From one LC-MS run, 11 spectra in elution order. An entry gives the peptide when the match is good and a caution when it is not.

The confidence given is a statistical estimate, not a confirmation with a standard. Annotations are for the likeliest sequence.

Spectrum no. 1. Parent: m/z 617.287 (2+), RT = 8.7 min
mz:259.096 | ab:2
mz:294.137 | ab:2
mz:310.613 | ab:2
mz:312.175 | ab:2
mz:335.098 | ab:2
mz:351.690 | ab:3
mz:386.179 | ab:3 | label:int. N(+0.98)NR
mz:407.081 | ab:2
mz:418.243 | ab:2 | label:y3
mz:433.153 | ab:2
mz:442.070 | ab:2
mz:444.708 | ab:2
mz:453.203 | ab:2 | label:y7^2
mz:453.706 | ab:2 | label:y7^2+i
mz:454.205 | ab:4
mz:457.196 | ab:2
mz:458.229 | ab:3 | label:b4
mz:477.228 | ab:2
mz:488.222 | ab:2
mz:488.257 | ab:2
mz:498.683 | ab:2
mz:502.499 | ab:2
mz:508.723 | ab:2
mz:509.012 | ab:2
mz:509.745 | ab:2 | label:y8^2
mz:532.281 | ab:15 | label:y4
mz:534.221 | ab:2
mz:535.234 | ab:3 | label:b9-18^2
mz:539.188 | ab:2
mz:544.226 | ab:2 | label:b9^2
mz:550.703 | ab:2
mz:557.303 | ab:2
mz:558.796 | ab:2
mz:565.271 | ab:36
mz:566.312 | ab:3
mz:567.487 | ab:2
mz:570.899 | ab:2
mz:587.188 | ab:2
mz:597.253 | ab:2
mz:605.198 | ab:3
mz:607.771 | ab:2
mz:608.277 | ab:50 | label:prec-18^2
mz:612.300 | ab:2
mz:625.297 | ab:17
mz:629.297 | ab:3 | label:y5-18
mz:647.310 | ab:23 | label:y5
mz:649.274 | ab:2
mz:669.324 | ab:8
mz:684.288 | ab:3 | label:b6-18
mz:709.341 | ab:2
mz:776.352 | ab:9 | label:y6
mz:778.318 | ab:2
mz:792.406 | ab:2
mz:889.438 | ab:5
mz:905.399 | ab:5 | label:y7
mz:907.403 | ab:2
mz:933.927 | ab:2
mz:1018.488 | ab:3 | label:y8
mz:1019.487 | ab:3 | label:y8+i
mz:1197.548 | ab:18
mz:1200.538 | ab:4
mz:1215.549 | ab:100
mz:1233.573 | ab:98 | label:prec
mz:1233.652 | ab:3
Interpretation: QSIEEN(+0.98)NRDK
Posterior probability: 0.95

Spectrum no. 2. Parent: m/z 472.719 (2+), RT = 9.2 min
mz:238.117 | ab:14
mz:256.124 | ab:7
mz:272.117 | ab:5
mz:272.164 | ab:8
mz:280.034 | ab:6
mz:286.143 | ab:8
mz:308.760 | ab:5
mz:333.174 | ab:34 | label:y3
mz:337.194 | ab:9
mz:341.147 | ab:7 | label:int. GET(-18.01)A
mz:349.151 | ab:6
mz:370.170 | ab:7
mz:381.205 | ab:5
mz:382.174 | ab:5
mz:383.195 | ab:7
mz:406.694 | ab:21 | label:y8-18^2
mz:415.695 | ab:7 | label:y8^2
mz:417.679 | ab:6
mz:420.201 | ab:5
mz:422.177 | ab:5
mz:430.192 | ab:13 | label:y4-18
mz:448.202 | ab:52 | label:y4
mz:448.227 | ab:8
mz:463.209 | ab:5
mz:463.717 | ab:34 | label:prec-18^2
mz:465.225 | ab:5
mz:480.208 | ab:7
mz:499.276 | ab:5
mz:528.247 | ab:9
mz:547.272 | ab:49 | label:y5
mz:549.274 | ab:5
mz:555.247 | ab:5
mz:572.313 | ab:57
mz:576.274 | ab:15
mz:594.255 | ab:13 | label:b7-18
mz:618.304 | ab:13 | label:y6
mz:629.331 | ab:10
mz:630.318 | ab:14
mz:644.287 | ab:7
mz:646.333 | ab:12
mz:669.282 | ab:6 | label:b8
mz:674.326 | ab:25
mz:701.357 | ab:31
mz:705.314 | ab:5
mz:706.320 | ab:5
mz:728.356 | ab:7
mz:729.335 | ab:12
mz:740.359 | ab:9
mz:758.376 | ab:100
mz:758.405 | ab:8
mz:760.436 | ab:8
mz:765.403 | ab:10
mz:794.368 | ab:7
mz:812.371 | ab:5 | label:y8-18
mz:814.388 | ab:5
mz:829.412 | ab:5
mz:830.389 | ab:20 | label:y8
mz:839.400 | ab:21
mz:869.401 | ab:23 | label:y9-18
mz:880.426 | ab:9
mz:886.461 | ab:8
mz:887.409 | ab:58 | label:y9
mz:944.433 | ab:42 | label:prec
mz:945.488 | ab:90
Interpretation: GGET(-18.01)AVDGEK
Posterior probability: 0.85
Other possibilities: GGE(-18.01)TAVDGEK, probability 0.05
The fragments leave the site open.

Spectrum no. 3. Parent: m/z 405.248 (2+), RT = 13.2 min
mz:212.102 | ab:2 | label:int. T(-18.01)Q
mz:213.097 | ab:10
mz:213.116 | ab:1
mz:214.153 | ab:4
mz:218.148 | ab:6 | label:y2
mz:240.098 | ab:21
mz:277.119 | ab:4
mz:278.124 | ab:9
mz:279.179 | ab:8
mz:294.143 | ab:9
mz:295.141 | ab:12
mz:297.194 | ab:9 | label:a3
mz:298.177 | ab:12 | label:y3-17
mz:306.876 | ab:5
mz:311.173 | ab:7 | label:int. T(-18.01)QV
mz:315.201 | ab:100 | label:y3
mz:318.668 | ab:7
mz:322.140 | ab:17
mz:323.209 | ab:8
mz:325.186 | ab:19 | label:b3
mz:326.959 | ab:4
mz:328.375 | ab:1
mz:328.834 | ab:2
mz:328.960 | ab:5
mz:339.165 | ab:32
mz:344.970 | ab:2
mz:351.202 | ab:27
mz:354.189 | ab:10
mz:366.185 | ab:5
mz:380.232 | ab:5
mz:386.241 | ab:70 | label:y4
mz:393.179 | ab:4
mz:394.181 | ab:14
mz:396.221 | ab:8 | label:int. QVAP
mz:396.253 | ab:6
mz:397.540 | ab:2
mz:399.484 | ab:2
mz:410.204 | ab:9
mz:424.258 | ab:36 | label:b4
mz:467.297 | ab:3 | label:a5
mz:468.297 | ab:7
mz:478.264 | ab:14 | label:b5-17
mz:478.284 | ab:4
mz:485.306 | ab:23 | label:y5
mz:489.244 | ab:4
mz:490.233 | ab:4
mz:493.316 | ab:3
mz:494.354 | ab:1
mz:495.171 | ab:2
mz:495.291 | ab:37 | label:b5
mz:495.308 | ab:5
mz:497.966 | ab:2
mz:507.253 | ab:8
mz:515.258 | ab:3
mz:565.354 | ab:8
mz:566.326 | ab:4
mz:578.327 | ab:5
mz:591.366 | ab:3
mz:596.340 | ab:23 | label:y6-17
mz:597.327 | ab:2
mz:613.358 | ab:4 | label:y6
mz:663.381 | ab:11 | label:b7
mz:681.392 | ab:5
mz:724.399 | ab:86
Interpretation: LT(-18.01)QVAPAK
Posterior probability: 0.90

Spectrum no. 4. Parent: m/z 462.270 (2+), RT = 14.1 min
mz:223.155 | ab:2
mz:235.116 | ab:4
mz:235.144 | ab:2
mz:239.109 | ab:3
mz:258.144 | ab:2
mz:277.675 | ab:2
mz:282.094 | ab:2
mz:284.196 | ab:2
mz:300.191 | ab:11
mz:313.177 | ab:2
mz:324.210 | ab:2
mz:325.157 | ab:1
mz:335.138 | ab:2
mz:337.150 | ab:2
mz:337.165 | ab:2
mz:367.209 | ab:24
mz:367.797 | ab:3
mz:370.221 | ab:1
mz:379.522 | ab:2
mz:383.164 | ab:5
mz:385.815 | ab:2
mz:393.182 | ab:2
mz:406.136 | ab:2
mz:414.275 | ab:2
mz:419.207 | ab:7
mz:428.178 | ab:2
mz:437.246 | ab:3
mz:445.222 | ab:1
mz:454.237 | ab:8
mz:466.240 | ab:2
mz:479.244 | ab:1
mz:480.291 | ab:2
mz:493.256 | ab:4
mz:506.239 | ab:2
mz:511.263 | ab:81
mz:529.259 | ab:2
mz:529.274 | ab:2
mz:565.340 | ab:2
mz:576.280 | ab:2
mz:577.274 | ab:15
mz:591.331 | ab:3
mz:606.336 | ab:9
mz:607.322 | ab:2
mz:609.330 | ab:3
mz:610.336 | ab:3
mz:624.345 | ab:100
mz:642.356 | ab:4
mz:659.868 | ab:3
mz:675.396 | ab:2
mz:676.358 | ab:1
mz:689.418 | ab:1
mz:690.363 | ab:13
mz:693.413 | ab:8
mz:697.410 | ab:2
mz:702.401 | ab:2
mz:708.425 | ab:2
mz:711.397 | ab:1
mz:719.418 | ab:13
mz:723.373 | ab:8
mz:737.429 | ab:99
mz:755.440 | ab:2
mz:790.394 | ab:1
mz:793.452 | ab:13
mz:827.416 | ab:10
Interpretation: no reliable match

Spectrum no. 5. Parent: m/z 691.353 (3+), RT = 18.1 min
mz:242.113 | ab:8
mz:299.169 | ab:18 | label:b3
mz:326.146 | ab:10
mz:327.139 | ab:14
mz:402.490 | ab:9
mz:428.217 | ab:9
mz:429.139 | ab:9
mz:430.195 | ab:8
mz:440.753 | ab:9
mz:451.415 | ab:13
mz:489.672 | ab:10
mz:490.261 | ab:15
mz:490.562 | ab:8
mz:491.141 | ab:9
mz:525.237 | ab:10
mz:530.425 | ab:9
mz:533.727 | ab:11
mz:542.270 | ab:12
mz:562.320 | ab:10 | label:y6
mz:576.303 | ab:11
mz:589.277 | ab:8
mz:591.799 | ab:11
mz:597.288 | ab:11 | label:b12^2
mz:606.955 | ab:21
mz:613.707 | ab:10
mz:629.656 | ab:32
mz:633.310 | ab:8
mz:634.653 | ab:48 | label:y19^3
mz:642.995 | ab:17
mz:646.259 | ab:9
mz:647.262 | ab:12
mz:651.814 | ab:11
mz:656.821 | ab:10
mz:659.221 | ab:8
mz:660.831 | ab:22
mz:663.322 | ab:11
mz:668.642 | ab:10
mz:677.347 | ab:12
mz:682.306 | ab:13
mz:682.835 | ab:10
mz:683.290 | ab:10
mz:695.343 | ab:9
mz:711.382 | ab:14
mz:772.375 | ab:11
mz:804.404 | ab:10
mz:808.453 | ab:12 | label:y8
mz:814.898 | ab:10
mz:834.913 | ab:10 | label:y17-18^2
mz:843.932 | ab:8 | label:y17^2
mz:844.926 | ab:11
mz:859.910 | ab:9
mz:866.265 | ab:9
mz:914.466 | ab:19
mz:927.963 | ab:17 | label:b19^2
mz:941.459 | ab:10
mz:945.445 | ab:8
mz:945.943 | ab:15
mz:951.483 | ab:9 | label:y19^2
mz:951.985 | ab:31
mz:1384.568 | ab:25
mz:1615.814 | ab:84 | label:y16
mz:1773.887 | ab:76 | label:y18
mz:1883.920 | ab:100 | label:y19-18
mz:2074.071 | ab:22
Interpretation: AVQSAGGK(+57.02)NHGEAVFSTGVAK
Posterior probability: 0.20
Other possibilities: AVQSAGGKNH(+57.02)GEAVFSTGVAK, probability 0.15
The fragments leave the site open.

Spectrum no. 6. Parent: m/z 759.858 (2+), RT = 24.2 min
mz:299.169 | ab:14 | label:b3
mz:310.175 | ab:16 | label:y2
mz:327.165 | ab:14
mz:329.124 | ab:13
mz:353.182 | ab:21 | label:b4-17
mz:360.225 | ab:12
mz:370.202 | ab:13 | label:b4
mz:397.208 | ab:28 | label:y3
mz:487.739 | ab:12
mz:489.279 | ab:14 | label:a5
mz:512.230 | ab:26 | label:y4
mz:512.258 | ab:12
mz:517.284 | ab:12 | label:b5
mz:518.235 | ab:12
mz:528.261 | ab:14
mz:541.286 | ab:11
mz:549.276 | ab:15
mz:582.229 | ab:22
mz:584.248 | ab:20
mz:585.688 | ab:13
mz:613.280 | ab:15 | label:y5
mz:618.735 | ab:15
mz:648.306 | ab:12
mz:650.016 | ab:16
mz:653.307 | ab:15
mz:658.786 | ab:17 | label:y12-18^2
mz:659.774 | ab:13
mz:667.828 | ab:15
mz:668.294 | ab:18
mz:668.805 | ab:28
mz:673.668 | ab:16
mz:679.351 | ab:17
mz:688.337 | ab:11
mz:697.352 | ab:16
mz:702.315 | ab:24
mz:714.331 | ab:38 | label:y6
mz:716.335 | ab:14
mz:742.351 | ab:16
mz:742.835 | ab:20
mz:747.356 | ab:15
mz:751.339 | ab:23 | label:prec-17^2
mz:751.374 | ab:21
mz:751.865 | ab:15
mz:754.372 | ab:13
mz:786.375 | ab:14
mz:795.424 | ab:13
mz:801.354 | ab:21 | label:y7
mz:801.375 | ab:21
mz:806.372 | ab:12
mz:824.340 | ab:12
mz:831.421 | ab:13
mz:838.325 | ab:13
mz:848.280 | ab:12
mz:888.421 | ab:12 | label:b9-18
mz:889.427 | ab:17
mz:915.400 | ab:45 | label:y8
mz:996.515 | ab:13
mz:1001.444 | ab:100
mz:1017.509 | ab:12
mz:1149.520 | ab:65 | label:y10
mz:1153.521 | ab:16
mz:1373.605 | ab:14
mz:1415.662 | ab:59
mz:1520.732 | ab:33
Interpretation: AINAFSNSTTN(+0.98)SYK
Posterior probability: 0.98

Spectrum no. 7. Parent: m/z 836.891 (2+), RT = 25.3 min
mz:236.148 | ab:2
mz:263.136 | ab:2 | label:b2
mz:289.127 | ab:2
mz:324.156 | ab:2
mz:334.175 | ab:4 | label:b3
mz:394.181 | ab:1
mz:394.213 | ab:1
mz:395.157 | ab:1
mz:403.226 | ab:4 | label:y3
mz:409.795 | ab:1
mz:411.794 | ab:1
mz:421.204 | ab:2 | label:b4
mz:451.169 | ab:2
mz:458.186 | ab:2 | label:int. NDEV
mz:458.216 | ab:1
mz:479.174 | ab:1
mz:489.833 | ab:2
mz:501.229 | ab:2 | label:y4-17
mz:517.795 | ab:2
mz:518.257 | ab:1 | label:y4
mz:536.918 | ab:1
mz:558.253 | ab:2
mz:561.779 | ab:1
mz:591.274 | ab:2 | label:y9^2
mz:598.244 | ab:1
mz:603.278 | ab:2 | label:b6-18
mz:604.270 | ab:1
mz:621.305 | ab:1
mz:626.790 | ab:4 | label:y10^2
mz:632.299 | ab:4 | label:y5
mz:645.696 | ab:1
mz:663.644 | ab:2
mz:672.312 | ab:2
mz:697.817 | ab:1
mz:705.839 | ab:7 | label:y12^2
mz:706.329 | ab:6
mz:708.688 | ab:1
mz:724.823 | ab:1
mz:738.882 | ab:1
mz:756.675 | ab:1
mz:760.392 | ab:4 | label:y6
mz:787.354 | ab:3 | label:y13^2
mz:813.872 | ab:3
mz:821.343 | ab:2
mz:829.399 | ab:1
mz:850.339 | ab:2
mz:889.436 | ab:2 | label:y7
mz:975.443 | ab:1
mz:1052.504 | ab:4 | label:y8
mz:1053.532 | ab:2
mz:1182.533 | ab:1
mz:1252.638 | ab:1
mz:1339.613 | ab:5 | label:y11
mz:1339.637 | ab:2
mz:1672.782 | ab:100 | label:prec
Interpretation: VYASAEYEKNDEVR
Posterior probability: 0.99

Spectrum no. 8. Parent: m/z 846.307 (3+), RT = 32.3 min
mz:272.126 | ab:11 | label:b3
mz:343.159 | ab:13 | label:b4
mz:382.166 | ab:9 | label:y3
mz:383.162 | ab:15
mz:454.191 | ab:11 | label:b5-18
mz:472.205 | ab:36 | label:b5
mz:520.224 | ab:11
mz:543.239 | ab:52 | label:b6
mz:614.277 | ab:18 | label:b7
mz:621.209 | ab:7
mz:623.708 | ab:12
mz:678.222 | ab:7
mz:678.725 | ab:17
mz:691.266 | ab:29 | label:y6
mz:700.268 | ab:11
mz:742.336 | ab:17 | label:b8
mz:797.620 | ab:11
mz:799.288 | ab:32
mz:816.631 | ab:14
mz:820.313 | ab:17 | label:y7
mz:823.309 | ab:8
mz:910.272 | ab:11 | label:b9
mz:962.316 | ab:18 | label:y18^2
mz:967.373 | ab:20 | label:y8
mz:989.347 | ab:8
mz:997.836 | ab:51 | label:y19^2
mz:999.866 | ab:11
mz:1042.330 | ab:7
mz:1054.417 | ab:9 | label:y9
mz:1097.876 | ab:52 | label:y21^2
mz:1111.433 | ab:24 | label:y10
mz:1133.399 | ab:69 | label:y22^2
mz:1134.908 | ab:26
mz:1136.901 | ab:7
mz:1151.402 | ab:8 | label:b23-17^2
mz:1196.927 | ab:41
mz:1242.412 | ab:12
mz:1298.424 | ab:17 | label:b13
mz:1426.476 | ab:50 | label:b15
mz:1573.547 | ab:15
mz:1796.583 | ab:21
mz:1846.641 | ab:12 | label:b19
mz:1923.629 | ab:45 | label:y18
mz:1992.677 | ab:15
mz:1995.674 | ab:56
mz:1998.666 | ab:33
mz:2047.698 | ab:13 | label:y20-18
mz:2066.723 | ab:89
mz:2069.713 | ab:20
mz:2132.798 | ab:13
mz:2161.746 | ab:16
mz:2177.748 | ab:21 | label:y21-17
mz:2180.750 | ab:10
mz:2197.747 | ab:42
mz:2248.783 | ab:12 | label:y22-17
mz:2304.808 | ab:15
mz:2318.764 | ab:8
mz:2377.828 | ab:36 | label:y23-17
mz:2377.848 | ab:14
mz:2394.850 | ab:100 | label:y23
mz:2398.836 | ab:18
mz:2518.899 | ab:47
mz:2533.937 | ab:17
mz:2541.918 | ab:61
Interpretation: AAEAEAAQDMAEGGAGSFEGDHYEA with an iron(III) ion in place of three protons (+52.911 Da); the site is not settled
Posterior probability: 0.90

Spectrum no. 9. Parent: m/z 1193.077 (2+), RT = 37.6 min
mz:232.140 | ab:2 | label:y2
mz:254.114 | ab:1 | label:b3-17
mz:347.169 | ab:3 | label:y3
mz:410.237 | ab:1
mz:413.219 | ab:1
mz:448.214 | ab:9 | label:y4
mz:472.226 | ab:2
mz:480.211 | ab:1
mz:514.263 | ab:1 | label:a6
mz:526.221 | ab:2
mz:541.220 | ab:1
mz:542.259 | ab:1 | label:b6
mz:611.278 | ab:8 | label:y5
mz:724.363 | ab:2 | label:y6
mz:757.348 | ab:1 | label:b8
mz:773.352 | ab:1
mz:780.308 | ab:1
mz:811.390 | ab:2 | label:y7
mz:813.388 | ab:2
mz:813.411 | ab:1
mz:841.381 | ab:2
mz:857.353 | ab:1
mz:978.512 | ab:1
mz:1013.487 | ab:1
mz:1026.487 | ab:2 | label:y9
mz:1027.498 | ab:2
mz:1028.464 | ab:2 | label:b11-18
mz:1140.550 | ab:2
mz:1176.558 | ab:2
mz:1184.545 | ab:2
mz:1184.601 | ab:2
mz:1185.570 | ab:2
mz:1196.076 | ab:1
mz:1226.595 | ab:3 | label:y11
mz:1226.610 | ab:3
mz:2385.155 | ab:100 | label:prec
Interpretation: NGVEAASQTSTLSLSQSLYTN(+0.98)GR
Posterior probability: 0.90

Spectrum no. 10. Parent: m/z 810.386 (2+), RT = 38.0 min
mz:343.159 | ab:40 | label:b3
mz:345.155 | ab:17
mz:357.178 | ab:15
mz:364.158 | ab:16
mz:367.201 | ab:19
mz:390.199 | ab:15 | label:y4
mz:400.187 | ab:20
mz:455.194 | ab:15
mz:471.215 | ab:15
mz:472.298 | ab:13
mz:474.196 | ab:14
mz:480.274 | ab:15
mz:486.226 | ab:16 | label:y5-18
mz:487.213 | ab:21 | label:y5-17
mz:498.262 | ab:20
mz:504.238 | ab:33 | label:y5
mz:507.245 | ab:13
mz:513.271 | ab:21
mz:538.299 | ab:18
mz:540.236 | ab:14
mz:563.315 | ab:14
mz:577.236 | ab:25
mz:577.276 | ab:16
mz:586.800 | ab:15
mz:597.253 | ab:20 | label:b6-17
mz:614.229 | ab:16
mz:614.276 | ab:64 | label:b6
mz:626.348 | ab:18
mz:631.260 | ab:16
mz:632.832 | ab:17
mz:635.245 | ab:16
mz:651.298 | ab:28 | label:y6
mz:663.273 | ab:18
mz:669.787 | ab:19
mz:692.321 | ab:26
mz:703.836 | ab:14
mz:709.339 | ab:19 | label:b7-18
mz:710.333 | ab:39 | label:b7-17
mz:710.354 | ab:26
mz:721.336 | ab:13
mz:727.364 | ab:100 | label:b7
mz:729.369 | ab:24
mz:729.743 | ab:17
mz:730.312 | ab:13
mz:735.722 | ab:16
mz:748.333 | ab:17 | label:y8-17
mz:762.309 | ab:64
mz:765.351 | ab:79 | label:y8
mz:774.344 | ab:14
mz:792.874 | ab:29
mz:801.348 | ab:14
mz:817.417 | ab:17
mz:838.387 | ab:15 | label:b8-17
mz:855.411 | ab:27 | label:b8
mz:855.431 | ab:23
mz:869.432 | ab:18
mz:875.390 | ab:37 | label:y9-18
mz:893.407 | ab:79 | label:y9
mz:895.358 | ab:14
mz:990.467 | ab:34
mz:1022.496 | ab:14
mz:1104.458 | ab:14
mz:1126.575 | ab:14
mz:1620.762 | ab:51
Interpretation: LNDPSSIQGGFNSGNL
Posterior probability: 0.90

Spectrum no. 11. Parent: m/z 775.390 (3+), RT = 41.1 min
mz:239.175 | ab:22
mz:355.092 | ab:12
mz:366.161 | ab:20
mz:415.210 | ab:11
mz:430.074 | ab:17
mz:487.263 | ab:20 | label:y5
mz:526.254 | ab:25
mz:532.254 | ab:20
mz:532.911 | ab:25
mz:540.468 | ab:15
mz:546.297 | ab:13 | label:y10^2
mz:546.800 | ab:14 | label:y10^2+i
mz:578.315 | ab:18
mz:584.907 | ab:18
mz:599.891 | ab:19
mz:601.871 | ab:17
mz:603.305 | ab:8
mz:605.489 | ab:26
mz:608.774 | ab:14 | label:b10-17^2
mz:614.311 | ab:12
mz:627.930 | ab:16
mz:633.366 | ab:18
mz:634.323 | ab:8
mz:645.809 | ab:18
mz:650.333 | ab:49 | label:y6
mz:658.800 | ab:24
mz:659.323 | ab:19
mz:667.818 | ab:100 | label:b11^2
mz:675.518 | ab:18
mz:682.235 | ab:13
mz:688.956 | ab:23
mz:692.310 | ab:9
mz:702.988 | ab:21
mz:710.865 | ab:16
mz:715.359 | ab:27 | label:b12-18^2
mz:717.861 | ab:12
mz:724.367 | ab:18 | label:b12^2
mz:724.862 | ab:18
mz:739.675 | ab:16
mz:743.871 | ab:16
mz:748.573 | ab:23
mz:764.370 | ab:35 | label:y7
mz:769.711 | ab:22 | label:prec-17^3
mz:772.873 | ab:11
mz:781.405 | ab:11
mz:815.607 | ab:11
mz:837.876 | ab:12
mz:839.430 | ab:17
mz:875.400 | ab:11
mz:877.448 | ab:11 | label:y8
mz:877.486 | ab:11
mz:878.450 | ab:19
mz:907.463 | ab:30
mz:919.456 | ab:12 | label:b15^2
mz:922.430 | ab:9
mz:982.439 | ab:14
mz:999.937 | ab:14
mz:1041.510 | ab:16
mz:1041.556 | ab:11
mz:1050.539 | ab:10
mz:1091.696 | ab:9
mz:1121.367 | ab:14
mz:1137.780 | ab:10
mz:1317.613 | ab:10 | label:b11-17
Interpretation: VENALDK(+57.02)DYQTILNYGTPGR
Posterior probability: 0.30
Other possibilities: (+57.02)-VENALDKDYQTILNYGTPGR, probability 0.05
The fragments leave the site open.

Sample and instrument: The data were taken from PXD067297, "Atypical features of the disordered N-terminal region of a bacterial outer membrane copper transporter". Sample species: Caulobacter vibrioides NA1000. The protease here was trypsin. Data were collected on timsTOF Pro.